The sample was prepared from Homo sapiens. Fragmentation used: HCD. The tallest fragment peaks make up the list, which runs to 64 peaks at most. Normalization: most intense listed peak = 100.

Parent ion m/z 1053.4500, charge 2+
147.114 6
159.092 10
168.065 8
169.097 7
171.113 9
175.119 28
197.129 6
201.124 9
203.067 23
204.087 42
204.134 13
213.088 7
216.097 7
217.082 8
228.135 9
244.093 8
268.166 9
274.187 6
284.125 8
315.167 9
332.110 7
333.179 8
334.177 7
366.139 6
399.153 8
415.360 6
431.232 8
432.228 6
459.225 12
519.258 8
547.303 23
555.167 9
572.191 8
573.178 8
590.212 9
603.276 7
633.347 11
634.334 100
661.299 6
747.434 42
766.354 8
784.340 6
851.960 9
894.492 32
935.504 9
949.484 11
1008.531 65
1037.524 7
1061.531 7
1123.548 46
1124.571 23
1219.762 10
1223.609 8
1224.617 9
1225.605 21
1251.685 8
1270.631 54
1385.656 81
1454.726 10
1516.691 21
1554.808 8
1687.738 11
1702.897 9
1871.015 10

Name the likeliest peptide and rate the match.
SDESGNMDFDNFISC[+57.0215]LVR (0.99)

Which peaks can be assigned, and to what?
634.334 -> y5 | 1385.656 -> y11 | 1008.531 -> y8 | 1270.631 -> y10 | 1123.548 -> y9 | 894.492 -> y7 | 175.119 -> y1 | 547.303 -> y4 | 203.067 -> b2 | 1516.691 -> y12 | 1687.738 -> y14 | 201.124 -> IS internal | 590.212 -> b6 | 217.082 -> ES internal | 572.191 -> b6-H2O | 573.178 -> b6-NH3 | 332.110 -> b3 | 274.187 -> y2

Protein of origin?
Calpain small subunit 1 (CAPNS1, P04632), residues 218 to 235.